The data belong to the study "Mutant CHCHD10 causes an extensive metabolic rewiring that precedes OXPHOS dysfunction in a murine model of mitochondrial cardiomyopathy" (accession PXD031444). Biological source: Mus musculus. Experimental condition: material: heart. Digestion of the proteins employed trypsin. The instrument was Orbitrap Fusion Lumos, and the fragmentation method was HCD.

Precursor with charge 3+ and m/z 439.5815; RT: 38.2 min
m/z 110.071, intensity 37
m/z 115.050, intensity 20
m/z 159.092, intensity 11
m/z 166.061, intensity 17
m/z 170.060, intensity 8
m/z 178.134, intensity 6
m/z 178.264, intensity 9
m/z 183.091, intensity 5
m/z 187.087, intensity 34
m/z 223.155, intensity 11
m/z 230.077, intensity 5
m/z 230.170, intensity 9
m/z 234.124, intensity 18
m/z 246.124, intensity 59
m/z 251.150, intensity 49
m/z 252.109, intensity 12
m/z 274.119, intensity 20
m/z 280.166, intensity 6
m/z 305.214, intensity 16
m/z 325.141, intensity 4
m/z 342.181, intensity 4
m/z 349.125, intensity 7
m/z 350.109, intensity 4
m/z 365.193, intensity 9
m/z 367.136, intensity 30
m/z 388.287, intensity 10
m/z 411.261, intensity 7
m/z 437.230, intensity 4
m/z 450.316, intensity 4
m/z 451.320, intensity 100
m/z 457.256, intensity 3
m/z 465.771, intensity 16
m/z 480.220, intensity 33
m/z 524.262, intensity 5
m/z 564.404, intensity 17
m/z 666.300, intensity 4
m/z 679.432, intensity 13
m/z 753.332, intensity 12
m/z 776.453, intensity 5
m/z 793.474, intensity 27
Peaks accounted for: {"451.32": "y1 +K(+304.21)", "564.40": "y2 +L", "679.43": "y3 +D", "793.47": "y4 +N", "465.77": "y5²⁺ +H", "274.12": "b2 +SW", "524.26": "b4 +LH", "753.33": "b6 +ND", "776.45": "y4-NH3", "457.26": "y5-NH3²⁺", "246.12": "a2", "223.16": "int(LH-CO)", "230.08": "int(ND)", "251.15": "int(LH)", "252.11": "int(HN)", "365.19": "int(LHN)", "367.14": "int(HND)", "437.23": "int(WLH)", "480.22": "int(LHND)", "110.07": "imm(H)", "159.09": "imm(W)", "305.21": "whole tag"}
Putative IDs:
#1 SWLHNDLK(+304.21) (prob. 99%)
PTMs: a TMTpro tag on K8; Monoisotopic mass: 1315.7209 Da; Mass error: +1.3 ppm; Explained intensity: 74%; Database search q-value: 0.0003; From protein: NADH-ubiquinone oxidoreductase 75 kDa subunit, mitochondrial (Ndufs1, Q91VD9); Position in protein: 421-428; Taxon: Mus musculus